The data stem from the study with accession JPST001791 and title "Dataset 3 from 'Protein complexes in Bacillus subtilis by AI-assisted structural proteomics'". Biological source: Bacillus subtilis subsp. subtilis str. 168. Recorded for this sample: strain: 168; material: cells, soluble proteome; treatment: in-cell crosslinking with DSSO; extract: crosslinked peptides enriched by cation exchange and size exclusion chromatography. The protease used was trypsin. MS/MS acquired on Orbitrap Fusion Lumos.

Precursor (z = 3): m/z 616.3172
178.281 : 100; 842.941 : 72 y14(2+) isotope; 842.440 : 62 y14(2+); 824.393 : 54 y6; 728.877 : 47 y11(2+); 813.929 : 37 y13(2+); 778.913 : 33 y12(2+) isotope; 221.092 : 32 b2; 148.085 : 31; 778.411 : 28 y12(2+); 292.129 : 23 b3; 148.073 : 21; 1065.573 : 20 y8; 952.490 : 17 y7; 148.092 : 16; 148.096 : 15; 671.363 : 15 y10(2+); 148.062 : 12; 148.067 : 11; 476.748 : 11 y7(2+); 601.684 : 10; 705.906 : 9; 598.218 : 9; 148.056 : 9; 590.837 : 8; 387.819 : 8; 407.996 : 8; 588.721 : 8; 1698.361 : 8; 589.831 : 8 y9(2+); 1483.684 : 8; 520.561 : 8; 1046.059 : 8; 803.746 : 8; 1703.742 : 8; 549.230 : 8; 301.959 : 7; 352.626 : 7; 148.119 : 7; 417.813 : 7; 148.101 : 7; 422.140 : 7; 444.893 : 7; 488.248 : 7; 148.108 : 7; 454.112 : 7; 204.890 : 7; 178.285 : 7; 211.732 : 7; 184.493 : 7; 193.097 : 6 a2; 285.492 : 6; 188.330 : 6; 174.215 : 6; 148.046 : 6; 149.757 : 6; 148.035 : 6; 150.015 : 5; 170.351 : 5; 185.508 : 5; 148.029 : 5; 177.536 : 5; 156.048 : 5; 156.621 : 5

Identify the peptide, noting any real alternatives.
YGAVDYLIKPFEFER
Conf.: firm